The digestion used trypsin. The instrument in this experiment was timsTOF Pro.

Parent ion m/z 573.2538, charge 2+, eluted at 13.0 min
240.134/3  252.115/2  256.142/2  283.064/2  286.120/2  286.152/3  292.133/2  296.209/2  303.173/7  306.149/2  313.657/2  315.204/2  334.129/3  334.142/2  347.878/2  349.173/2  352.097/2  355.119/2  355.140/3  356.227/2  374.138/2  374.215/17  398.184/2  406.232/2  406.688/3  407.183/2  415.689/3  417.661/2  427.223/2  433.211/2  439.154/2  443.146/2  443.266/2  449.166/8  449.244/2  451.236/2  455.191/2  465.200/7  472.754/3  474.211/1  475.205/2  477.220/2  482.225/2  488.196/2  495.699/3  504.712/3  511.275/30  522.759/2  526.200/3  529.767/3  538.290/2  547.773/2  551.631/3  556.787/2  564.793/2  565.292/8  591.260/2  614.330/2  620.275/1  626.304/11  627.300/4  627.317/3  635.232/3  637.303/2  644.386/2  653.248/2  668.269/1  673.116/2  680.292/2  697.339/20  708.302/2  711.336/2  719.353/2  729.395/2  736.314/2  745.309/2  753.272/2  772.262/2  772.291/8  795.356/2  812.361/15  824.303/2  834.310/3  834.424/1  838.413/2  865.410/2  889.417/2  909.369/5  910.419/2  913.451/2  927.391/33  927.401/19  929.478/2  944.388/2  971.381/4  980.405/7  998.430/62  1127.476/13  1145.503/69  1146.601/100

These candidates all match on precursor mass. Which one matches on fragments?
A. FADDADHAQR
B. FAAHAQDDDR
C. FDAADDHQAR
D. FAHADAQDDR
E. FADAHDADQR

A, which is FADDADHAQR.

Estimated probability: 0.99
Ion assignments: [(1145.503, "precursor"), (998.430, "y9"), (927.391, "y8"), (511.275, "y4"), (697.339, "y6"), (374.215, "y3"), (812.361, "y7"), (626.304, "y5"), (772.291, "b7"), (449.166, "b4"), (303.173, "y2"), (980.405, "y9-H2O"), (909.369, "y8-H2O"), (971.381, "b9"), (635.232, "b6"), (286.152, "y2-NH3"), (406.688, "y7++"), (334.142, "b3"), (455.191, "y8-H2O++"), (313.657, "y5++"), (349.173, "y6++"), (306.149, "a3")]